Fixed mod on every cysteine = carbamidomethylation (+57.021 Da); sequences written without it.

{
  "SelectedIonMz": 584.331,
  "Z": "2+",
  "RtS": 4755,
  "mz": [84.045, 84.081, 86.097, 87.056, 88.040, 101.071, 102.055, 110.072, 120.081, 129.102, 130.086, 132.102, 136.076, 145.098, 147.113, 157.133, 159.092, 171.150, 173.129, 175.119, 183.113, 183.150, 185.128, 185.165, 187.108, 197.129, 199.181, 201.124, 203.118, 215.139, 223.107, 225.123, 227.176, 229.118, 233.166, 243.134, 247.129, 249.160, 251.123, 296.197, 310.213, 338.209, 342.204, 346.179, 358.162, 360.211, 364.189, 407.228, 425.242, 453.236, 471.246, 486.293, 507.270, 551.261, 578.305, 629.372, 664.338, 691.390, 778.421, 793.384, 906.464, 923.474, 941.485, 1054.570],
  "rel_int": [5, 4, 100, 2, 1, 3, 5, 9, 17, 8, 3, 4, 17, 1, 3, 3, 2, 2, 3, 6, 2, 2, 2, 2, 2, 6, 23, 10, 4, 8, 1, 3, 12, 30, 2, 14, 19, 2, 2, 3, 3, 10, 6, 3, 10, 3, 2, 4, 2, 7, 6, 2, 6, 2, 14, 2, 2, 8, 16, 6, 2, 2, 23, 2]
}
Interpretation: LLYSLAFNAR (confident)
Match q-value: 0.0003
Source protein: Ubiquitin-protein ligase E3C (UBE3C, Q15386)
Residues: 445-454
Observed mass: 1166.647 Da
Stretches of unproven order: F7-A9
Fragment assignments:
- 86.097: L/I immonium
- 87.056: N immonium
- 120.081: F immonium
- 136.076: Y immonium
- 157.133: internal LA-CO
- 173.129: internal SL-CO
- 175.119: y1
- 183.113: internal SL-H2O
- 185.128: internal LA
- 199.181: a2
- 201.124: internal SL
- 227.176: b2
- 346.179: internal LYS-H2O
- 364.189: internal LYS
- 471.246: y8(2+)
- 507.270: y4
- 578.305: y5
- 691.390: y6
- 778.421: y7
- 923.474: y8-H2O
- 941.485: y8
- 1054.570: y9

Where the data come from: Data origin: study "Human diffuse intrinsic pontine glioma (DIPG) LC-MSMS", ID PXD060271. The sample under study is from Homo sapiens. Proteins were cut into peptides with trypsin. Mass spectrometer: Q Exactive HF. Fragmentation method: HCD.